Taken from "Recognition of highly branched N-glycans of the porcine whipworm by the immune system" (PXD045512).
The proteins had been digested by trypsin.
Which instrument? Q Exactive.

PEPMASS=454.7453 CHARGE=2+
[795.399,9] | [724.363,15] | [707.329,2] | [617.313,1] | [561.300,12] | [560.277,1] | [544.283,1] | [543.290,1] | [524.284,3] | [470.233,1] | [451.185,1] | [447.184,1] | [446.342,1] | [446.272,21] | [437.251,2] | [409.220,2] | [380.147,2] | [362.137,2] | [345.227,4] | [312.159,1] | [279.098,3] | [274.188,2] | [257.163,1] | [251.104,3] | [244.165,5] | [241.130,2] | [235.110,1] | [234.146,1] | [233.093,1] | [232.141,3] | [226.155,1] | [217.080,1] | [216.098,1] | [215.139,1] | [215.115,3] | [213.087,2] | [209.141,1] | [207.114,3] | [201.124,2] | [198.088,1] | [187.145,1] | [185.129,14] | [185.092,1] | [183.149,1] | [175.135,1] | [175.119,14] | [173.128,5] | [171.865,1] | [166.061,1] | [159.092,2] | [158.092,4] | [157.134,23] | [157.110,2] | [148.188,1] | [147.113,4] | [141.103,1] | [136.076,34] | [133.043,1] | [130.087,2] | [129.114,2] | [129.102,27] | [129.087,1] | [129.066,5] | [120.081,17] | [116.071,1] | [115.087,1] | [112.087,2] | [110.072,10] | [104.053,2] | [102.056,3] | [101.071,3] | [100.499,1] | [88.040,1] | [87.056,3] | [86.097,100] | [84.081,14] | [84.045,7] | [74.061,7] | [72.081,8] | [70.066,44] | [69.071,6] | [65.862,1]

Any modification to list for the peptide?
No reportable modification.

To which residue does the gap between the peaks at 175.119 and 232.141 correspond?
The spacing comes out at 57.022. That corresponds to glycine (G), residue mass 57.021.

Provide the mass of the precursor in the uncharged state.
The calculation (m/z − 1.00728) × 2 returns 907.476 Da.

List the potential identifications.
IAYDTIGR
ID confidence: secure

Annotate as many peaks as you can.
74.06 [imm. T], 86.10 [imm. L/I], 88.04 [imm. D], 112.09 [imm. R-NH3], 129.11 [imm. R], 136.08 [imm. Y], 157.11 [y1-H2O+], 157.13 [a2+], 158.09 [y1-NH3+], 175.12 [y1+], 185.13 [b2+], 187.15 [int. TI-CO], 207.11 [int. AY-CO], 215.12 [y2-NH3+], 215.14 [int. TI], 217.08 [int. DT], 232.14 [y2+], 235.11 [int. AY], 251.10 [int. YD-CO], 279.10 [int. YD], 345.23 [y3+], 362.14 [int. YDT-H2O], 380.15 [int. YDT], 446.27 [y4+], 451.19 [int. AYDT], 543.29 [y5-H2O+], 561.30 [y5+], 724.36 [y6+], 795.40 [y7+]

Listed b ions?
b2.